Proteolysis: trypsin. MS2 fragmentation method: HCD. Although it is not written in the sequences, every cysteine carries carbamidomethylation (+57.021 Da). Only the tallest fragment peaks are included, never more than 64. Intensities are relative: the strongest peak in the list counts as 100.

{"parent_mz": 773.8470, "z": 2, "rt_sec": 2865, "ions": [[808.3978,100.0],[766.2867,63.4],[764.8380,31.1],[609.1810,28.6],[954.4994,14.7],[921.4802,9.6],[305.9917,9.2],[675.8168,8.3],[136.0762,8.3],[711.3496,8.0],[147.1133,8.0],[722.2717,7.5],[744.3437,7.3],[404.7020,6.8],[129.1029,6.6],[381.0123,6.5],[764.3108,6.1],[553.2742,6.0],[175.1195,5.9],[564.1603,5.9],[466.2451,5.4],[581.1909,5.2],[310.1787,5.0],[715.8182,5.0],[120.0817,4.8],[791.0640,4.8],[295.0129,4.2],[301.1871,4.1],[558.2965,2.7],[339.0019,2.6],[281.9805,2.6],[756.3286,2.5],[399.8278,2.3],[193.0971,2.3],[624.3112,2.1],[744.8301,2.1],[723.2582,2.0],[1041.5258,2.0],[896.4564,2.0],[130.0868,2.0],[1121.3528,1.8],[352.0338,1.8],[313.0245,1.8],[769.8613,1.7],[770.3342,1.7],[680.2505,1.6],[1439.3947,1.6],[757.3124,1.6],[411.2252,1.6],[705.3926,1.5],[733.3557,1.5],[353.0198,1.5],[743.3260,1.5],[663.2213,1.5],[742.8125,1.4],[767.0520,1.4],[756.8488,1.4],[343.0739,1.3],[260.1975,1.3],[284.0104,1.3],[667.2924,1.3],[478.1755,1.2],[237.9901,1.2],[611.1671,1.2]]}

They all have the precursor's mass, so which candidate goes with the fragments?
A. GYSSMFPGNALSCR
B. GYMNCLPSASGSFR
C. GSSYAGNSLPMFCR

Best fit: B

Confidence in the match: 0.99
What each peak is: 175.1195 y1+ | 466.2451 y4+ | 553.2742 y5+ | 624.3112 y6+ | 711.3496 y7+ | 808.3978 y8+ | 404.7020 y8++ | 921.4802 y9+ | 609.1810 b5-NH3+ | 722.2717 b6-NH3+ | 193.0971 a2+ | 764.8380 precursor-H2O++ | 120.0817 F immonium | 136.0762 Y immonium